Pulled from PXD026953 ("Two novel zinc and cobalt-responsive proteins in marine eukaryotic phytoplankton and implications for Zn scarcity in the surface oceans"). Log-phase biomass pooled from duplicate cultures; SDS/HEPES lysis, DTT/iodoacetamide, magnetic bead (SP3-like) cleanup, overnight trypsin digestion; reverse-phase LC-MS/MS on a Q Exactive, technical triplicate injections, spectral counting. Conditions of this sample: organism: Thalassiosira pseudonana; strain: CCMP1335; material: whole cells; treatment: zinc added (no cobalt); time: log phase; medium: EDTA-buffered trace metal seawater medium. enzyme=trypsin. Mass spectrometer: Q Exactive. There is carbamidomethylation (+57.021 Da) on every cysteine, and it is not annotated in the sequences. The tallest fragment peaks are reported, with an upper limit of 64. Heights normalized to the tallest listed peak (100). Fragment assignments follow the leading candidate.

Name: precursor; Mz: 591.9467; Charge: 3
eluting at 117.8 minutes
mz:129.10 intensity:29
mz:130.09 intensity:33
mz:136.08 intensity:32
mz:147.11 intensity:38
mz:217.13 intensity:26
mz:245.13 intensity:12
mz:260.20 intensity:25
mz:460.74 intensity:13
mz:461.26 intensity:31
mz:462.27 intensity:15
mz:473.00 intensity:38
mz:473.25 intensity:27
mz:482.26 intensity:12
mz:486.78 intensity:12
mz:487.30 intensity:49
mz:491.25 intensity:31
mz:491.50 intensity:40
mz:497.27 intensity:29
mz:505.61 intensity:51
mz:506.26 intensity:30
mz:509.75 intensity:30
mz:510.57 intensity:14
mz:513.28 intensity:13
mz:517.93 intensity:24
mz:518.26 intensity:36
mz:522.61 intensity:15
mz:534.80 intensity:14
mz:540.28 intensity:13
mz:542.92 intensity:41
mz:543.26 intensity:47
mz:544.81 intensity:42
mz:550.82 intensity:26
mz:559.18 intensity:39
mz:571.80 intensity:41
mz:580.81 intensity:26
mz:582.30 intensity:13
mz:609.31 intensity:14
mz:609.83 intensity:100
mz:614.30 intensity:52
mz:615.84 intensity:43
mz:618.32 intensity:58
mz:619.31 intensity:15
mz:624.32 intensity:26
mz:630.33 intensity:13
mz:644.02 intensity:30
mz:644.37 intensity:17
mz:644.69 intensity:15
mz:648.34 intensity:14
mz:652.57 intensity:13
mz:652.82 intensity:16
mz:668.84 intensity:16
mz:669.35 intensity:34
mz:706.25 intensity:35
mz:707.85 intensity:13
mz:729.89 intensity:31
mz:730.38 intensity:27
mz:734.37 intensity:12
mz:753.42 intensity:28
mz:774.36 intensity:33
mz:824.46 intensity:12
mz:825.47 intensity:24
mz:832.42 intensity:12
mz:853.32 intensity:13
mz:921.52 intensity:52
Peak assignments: 147.11 y1; 260.20 y2; 753.42 y7; 824.46 y8; 921.52 y9; 461.26 y9 2+; 534.80 y10 2+; 510.57 y14 3+; 542.92 y15 3+; 245.13 b2; 706.25 b6; 853.32 b7; 129.10 y1-H2O; 130.09 y1-NH3; 217.13 a2; 543.26 y15 3+ iso1
Interpretation: FPGCEDFPAGHEAVLK
Assignment confidence: 90%
PTMs: only the fixed ones | Precursor error: -0.5 ppm | Explained intensity: 25% | Cleavages seen: 8 of 15 | Protein: Fucoxanthin chl a/c light-harvesting protein, major type (Lhcf10, B5YM25) | Observed mass: 1772.818 Da